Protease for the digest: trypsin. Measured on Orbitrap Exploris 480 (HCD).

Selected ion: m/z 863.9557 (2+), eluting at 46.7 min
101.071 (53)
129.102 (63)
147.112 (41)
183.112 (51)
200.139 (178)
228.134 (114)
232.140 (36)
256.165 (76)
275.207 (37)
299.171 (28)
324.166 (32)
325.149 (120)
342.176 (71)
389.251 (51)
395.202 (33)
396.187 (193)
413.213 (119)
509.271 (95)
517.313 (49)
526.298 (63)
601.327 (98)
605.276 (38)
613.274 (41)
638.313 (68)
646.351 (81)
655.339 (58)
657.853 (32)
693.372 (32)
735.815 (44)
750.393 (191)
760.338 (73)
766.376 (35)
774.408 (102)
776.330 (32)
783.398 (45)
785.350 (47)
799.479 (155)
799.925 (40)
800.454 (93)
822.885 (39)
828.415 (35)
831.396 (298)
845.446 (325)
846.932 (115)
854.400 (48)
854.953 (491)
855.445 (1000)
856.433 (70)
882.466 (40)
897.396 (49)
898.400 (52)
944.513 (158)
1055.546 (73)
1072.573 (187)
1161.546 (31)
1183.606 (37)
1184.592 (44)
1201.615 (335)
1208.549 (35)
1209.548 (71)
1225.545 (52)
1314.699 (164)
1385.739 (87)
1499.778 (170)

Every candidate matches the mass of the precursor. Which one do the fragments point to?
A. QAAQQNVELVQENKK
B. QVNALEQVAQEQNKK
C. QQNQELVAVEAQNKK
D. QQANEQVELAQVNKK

QVNALEQVAQEQNKK, listed as B. The counts of b and y ions that match are 5 for A, 24 for B, 5 for C and 4 for D.

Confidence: 99%
Labelled peaks:
855.445  precursor-NH3++
854.953  precursor-H2O++
1201.615  y10
845.446  y7
396.187  b4-NH3
750.393  y13++
1072.573  y9
200.139  a2
1499.778  y13
1314.699  y11
944.513  y8
325.149  b3-NH3
413.213  b4
228.134  b2
774.408  y6
509.271  b5-NH3
1385.739  y12
646.351  y5
1055.546  y9-NH3
342.176  b3
638.313  b6-NH3
526.298  b5
129.102  y1-H2O
655.339  b6
101.071  a1
389.251  y3
517.313  y4
783.398  b7
1184.592  y10-NH3
147.112  y1
799.925  y14++
882.466  b8
1183.606  y10-H2O
275.207  y2
766.376  b7-NH3
828.415  y7-NH3
395.202  b4-H2O
324.166  b3-H2O
657.853  y11++
693.372  y12++
299.171  NAL internal
Further peaks fit a co-eluting peptide: GVVM[Oxidation]NPVDHPMGGGEGR [z=2] - y2 232.140, b3 256.165, y8 760.338, y9 897.396, y12 1208.549